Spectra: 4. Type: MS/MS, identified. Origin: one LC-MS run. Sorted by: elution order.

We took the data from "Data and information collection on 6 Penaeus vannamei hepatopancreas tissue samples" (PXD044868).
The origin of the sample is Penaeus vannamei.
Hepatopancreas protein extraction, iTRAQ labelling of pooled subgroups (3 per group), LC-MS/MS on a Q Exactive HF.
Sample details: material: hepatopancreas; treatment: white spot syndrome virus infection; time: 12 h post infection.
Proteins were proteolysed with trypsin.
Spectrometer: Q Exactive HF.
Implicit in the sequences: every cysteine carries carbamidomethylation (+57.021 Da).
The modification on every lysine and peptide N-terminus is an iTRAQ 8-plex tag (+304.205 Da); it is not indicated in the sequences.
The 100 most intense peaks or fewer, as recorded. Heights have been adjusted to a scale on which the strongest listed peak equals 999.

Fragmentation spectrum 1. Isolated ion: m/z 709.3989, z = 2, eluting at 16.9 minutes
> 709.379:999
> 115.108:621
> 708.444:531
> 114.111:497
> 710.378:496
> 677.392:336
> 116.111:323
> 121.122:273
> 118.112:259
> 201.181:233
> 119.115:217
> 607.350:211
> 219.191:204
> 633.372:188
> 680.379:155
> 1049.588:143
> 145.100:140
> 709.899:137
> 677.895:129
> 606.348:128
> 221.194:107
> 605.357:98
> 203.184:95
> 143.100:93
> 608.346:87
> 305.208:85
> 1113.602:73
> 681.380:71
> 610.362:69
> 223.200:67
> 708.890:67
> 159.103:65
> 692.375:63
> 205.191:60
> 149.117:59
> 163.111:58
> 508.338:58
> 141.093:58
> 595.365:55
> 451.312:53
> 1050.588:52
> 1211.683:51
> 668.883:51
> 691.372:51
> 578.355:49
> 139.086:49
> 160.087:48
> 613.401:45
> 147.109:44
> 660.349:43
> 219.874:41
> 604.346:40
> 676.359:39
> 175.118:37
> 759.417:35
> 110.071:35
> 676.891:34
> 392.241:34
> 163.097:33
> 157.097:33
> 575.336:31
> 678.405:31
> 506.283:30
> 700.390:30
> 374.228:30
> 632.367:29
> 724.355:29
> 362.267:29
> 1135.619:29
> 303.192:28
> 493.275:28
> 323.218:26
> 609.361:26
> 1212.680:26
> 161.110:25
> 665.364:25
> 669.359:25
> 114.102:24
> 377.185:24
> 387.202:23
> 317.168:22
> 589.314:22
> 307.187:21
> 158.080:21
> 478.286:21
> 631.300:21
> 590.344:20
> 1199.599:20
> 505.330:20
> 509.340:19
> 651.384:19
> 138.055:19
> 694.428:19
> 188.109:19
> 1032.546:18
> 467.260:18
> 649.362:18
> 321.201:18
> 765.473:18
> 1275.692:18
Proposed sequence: SNM(+15.99)AVSGK [highly likely]
Chemical formula: C45[13C]14H104N16[15N]2O19S
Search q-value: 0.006
Neutral mass: 1416.783 Da
Explained peaks: reporter at 114.102; reporter at 114.111; reporter at 115.108; reporter at 116.111; reporter at 118.112; reporter at 119.115; reporter at 121.122; cleaved tag at 305.208; y(5)-H2O++ at 374.228; b(1) at 392.241; y(1) at 451.312; a(2) at 478.286; b(2) at 506.283; y(2) at 508.338; y(2) M+1 at 509.340; y(3) at 595.365; precursor-CH4SO++ at 677.392; precursor-CH4SO++ M+1 at 677.895; y(4) at 694.428; precursor-H2O++ at 700.390; b(4) at 724.355; y(5) at 765.473

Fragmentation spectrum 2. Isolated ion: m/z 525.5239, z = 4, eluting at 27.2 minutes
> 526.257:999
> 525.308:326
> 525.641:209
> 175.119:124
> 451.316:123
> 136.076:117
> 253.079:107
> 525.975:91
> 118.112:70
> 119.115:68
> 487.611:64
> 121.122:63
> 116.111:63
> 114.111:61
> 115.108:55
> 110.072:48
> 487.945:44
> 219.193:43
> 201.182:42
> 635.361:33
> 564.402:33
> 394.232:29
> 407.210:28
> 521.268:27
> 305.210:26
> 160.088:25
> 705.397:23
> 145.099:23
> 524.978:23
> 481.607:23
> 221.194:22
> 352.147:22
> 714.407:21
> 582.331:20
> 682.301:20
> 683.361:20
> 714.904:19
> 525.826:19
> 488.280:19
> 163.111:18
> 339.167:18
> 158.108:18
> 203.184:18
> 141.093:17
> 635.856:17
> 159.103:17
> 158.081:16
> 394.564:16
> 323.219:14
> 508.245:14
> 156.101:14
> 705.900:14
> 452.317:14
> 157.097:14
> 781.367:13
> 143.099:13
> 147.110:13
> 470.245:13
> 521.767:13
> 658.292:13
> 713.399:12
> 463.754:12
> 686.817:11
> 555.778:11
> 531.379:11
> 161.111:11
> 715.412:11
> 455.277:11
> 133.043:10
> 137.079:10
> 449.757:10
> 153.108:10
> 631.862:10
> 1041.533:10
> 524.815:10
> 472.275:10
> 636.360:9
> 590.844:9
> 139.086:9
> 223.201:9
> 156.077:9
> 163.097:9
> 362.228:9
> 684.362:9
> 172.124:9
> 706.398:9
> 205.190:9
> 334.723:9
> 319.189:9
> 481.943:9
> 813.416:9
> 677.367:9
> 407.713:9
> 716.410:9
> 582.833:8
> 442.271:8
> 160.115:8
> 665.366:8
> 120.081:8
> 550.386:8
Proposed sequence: HEQNIDCGGGYLK [almost certain]
Chemical formula: C76[13C]14H143N25[15N]2O28S
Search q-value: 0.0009
Neutral mass: 2098.066 Da
Explained peaks: Imm-H at 110.072; reporter at 114.111; reporter at 115.108; reporter at 116.111; reporter at 118.112; reporter at 119.115; reporter at 121.122; Imm-C(cam) at 133.043; Imm-Y at 136.076; Imm-Y M+1 at 137.079; cleaved tag at 305.210; b(4)++ at 407.210; b(4)++ M+1 at 407.713; b(1) at 442.271; y(1) at 451.316; y(1) M+1 at 452.317; b(5)++ at 463.754; b(6)++ at 521.268; b(6)++ M+1 at 521.767; y(2) at 564.402; b(9)++ at 658.292; b(10)++ at 686.817; b(4) at 813.416; b(6) at 1041.533

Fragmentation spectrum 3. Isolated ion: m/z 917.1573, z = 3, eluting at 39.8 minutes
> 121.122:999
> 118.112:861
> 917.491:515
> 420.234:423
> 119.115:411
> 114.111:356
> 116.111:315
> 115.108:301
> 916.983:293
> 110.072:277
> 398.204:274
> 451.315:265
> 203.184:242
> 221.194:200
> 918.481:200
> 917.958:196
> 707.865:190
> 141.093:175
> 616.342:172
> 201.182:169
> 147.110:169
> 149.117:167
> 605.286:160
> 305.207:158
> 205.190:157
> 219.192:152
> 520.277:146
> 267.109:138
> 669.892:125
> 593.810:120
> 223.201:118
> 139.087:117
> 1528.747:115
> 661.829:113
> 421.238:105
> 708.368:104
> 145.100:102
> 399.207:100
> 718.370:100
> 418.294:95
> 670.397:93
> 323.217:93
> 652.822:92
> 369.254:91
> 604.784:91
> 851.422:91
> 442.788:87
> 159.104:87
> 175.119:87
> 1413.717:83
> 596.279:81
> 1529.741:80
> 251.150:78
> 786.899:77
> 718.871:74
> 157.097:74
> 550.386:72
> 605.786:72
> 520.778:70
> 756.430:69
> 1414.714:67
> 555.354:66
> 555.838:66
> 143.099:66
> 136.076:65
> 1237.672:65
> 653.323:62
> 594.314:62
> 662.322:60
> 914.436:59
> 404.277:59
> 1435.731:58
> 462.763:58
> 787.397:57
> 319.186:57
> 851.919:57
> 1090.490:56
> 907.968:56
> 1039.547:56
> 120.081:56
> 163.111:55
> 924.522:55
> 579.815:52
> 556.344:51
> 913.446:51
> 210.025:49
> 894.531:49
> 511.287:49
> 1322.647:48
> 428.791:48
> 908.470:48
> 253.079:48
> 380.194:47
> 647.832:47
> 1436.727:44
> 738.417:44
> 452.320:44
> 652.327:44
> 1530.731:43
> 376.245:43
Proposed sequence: LHGGSPANFLDVGGGATSEQVK [almost certain]
Chemical formula: C106[13C]14H193N33[15N]2O38
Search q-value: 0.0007
Protein's organism: Penaeus vannamei
Neutral mass: 2748.450 Da
Explained peaks: Imm-H at 110.072; reporter at 114.111; reporter at 115.108; reporter at 116.111; reporter at 118.112; reporter at 119.115; reporter at 121.122; b(1) at 418.294; y(1) at 451.315; y(1) M+1 at 452.320; b(7)++ at 462.763; y(2) at 550.386; b(2) at 555.354; b(5)-H2O at 738.417; b(5) at 756.430; y(5) at 894.531; b(7) at 924.522; y(10) at 1237.672; b(11) at 1413.717; b(11) M+1 at 1414.714

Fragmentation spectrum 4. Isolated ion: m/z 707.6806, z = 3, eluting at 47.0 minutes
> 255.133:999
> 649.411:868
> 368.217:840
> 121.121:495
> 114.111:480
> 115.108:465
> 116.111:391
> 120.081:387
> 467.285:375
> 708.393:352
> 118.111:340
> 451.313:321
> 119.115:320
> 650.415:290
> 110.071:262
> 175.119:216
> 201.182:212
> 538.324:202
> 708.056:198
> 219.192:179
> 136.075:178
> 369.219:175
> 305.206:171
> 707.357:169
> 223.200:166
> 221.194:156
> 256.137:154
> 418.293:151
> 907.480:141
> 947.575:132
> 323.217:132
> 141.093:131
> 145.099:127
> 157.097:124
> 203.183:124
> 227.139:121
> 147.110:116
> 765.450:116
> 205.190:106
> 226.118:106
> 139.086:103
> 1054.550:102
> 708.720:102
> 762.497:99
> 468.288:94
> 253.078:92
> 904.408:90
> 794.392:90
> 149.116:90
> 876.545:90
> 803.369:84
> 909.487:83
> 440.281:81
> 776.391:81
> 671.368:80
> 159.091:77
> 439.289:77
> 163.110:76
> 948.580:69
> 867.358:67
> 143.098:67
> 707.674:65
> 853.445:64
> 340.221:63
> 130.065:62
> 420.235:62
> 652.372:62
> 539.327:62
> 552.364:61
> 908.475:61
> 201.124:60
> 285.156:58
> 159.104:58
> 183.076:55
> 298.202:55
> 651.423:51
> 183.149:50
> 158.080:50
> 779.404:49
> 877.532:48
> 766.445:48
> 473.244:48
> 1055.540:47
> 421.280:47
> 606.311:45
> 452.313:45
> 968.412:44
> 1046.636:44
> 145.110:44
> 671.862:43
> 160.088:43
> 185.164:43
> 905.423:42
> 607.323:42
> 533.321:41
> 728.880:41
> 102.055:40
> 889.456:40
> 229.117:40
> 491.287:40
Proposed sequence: WDSTLFVTGSADQSM(+15.99)R [highly likely]
Chemical formula: C84[13C]7H141N24[15N]O31S
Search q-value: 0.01
Neutral mass: 2120.020 Da
Explained peaks: reporter at 114.111; reporter at 115.108; reporter at 116.111; reporter at 118.111; reporter at 119.115; reporter at 121.121; Imm-W at 159.091; y(1) at 175.119; y(4)-CH4SO at 473.244; b(1) at 491.287; b(2) at 606.311; precursor+++ at 707.674; b(4)-H2O at 776.391; b(4) at 794.392; y(8) at 867.358; b(5)-H2O at 889.456; y(9)-CH4SO at 904.408; b(5) at 907.480; b(5) M+1 at 908.475; y(9) at 968.412; b(6) at 1054.550